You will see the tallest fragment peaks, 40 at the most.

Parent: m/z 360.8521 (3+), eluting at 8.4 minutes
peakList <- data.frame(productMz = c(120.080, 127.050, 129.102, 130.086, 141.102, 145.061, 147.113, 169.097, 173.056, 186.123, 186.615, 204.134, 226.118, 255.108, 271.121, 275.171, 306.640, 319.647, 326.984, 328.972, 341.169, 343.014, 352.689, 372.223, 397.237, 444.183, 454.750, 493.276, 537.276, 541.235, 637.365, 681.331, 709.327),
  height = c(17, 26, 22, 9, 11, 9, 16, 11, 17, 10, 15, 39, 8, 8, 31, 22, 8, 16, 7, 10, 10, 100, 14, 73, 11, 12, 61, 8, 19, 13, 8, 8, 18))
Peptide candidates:
1) GN[+0.9840]DRPPAPAGK (0.98)
Chemical formula: C45H73N15O16
Calculated monoisotopic mass: 1079.5360 Da
Precursor mass error: -1.4 ppm
Share of listed intensity explained: 66%
Backbone bonds with an ion: 9 of 10
Protein's organism: Escherichia coli
Order taken from the database: G1-N2
Annotated peaks: 147.113 is y1, 204.134 is y2, 275.171 is y3, 372.223 is y4, 186.615 is y4++, 637.365 is y7, 397.237 is y8++, 454.750 is y9++, 173.056 is b2, 444.183 is b4, 541.235 is b5, 271.121 is b5++, 319.647 is b6++, 709.327 is b7, 129.102 is y1-H2O, 130.086 is y1-NH3, 186.123 is y2-H2O, 145.061 is a2, 681.331 is a7, 141.102 is internal-PA-CO, 169.097 is internal-PA, 226.118 is internal-PAG

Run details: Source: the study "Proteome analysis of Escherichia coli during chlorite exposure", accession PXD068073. In terms of species, the sample is from Escherichia coli. The enzyme used for digestion was trypsin. MS/MS acquired on Orbitrap Astral.